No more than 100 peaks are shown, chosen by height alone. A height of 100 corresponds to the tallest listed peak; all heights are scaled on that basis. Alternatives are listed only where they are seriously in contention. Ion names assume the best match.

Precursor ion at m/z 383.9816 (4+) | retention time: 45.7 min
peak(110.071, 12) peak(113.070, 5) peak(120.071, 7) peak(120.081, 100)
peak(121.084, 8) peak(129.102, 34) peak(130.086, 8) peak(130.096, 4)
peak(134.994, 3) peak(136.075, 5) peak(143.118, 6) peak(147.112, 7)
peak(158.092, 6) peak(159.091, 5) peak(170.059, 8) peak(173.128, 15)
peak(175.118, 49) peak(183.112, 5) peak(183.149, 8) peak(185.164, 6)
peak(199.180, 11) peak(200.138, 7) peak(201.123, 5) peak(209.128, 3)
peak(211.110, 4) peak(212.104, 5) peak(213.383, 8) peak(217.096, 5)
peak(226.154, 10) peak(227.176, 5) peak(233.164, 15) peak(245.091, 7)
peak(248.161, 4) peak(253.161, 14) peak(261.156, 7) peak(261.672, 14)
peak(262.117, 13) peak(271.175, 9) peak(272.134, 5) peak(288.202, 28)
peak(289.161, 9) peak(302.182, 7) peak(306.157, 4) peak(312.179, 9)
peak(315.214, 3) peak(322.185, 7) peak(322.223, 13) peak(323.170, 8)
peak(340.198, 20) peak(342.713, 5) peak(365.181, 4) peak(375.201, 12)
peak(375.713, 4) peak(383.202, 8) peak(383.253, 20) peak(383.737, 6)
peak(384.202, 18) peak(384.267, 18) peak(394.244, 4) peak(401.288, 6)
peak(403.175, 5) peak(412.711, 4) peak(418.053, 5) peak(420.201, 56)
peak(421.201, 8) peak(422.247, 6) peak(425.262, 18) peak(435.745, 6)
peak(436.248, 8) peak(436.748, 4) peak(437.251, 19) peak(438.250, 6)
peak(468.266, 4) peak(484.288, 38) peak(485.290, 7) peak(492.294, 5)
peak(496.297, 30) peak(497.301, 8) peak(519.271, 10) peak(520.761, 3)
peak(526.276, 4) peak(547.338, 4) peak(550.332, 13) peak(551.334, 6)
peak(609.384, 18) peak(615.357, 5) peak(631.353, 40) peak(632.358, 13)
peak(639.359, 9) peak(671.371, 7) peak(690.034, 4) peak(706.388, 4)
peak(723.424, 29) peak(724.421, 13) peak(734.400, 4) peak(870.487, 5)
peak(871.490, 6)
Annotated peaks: y1 +R = 175.118; y2 +H = 312.179; y3 +L = 425.262; y4 +A = 496.297; y5 +L = 609.384; y6 +N = 723.424; y7 +F = 870.487; y7(2+) = 435.745; y8(2+) +I = 492.294; b2 +KP = 226.154; b3 +N = 340.198; b4 +P = 437.251; b5 +I = 550.332; y1-NH3 = 158.092; y6-NH3 = 706.388; b2-NH3 = 209.128; b3-H2O = 322.185; b3-NH3 = 323.170; int IFN = 375.201; Imm-H = 110.071; Imm-F = 120.081; Imm-F+i = 121.084; y4+i = 497.301; b5+i = 551.334; y7+i = 871.490
Likeliest peptide: KPNPIIFNLALHR, 99%
Precursor error: -0.9 ppm
Intensity explained: 37%
Neutral mass: 1531.897 Da
Order taken from the database: K1-P2
Probable second peptide in the scan: LRVDFVMNR/3 at m/z 383.88, with y2 = 289.161; y3 = 420.201; b4 = 484.288; y4 = 519.271; b5 = 631.353

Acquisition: The analysed material came from Maribacter sp. MAR_2009_72. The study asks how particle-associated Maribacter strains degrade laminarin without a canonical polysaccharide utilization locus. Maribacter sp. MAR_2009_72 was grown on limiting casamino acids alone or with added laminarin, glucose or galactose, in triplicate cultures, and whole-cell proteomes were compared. Experimental condition: strain: MAR_2009_72 (DSM 29384); material: cells; medium: HaHa_100V with 0.3 g/L casamino acids; treatment: galactose; dose: 2 g/L; time: harvest at OD600 0.25. The digest was prepared with trypsin. Fragmentation: HCD; instrument: Q Exactive HF.